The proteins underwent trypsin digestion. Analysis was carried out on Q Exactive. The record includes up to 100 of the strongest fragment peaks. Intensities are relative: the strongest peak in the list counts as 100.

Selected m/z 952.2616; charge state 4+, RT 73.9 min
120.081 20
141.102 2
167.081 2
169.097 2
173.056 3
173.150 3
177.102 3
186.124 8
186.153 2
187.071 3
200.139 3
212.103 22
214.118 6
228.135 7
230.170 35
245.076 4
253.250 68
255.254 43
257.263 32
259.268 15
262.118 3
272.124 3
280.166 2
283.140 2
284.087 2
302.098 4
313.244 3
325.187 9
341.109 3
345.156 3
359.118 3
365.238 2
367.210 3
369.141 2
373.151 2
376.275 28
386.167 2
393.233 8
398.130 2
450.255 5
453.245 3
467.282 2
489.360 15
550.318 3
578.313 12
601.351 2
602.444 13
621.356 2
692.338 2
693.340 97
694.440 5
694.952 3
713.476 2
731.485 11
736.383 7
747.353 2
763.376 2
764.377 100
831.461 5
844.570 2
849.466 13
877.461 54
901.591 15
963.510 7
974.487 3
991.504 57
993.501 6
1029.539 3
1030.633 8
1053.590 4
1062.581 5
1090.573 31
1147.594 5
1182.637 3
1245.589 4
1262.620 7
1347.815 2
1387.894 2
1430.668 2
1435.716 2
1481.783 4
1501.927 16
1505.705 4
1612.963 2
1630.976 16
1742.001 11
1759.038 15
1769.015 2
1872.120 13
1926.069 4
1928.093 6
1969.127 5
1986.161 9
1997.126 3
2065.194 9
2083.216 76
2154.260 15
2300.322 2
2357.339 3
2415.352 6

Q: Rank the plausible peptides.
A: [TMT6plex]-YGQDAINVGDEGGFAPNIQENK[TMT6plex]EGLELLK[TMT6plex]
Assignment confidence: 0.99

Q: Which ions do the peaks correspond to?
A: 120.081 (imm F), 141.102 (internal-AP-CO), 169.097 (internal-AP), 173.056 (internal-GD), 186.124 (internal-NV-CO), 187.071 (internal-DA), 200.139 (internal-IN-CO), 212.103 (internal-PN), 214.118 (internal-NV), 228.135 (internal-IN), 230.170 (whole tag), 245.076 (internal-DE), 262.118 (internal-GGF), 272.124 (internal-VGD), 283.140 (internal-APN), 284.087 (internal-GDE-H2O), 302.098 (internal-GDE), 325.187 (internal-PNI), 359.118 (internal-GDEG), 365.238 (a1), 376.275 (y1), 386.167 (internal-NVGD), 393.233 (b1), 450.255 (b2), 453.245 (internal-PNIQ), 489.360 (y2), 550.318 (a3), 578.313 (b3), 601.351 (internal-ENK[TMT6plex]), 602.444 (y3), 693.340 (b4), 713.476 (y4-H2O), 731.485 (y4), 736.383 (a5), 747.353 (b5-NH3), 764.377 (b5), 844.570 (y5), 849.466 (a6), 877.461 (b6), 901.591 (y6), 963.510 (a7), 974.487 (b7-NH3), 991.504 (b7), 1030.633 (y7), 1062.581 (a8), 1090.573 (b8), 1147.594 (b9), 1245.589 (b10-NH3), 1262.620 (b10), 1387.894 (y8), 1430.668 (b12-H2O), 1501.927 (y9), 1505.705 (b13), 1612.963 (y10-H2O), 1630.976 (y10), 1742.001 (y11-NH3), 1759.038 (y11), 1872.120 (y12), 1969.127 (y13-NH3), 1986.161 (y13), 2065.194 (y14-H2O), 2083.216 (y14), 2154.260 (y15), 2415.352 (y18)

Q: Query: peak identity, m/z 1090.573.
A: It is b8 at m/z 1090.573: the first 8 residues (YGQDAINV), charge 1+.